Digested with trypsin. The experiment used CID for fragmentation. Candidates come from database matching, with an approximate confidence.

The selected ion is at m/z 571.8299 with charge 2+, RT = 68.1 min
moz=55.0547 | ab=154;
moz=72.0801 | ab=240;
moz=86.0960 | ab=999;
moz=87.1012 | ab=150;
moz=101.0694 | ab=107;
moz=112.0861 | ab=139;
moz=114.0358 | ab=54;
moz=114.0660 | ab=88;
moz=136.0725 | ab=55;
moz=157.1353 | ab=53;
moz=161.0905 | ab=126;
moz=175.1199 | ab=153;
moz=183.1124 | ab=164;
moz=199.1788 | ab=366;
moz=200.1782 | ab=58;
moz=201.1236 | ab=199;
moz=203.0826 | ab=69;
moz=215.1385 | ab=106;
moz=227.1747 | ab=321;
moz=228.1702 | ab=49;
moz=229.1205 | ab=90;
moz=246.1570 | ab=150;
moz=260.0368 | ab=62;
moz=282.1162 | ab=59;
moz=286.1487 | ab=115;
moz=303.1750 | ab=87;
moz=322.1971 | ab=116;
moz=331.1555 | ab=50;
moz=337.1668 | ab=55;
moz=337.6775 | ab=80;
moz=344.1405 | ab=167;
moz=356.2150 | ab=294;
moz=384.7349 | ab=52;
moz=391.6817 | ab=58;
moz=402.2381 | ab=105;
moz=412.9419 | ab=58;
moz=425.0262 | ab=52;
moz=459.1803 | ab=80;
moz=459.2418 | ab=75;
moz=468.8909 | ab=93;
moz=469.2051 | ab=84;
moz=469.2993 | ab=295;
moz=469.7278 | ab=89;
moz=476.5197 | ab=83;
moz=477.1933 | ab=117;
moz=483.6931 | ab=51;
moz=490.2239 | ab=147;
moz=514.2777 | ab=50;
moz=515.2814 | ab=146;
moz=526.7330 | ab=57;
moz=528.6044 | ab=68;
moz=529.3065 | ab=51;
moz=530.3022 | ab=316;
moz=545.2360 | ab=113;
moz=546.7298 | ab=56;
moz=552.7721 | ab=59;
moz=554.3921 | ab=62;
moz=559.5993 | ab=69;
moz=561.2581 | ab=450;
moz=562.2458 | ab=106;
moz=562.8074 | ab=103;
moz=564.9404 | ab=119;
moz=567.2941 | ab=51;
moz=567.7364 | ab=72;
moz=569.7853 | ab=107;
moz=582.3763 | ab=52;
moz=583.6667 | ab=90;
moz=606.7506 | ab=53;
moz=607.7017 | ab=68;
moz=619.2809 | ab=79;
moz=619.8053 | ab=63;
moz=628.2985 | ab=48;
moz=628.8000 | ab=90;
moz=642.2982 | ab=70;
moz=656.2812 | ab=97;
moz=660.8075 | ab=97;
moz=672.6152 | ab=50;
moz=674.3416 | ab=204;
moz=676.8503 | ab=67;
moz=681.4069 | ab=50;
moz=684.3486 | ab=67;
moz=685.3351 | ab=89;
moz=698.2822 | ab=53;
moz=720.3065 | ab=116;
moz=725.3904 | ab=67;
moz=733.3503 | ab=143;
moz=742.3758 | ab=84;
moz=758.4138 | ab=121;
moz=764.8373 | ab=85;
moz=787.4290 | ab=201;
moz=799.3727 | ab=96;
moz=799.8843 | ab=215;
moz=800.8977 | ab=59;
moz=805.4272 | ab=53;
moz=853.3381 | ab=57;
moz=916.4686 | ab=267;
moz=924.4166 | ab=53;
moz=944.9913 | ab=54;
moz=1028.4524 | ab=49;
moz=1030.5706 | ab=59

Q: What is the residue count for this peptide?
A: The peptide has 10 residues.

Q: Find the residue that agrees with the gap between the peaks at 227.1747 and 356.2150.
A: The gap is 129.0403, which matches glutamate (E), residue mass 129.0426.

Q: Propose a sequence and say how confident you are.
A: ILELLAEDAR (prob. 90%)

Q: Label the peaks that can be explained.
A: 175.1199 y1, 246.1570 y2, 490.2239 y4, 561.2581 y5, 674.3416 y6, 337.6775 y6^2, 787.4290 y7, 916.4686 y8, 515.2814 y9^2, 227.1747 b2, 356.2150 b3, 469.2993 b4, 582.3763 b5, 199.1788 a2, 554.3921 a5, 86.0960 Imm-L/I, 112.0861 Imm-R-NH3

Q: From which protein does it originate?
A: ArsR family transcriptional regulator (lrp, I3R5L6), residues 11 to 20.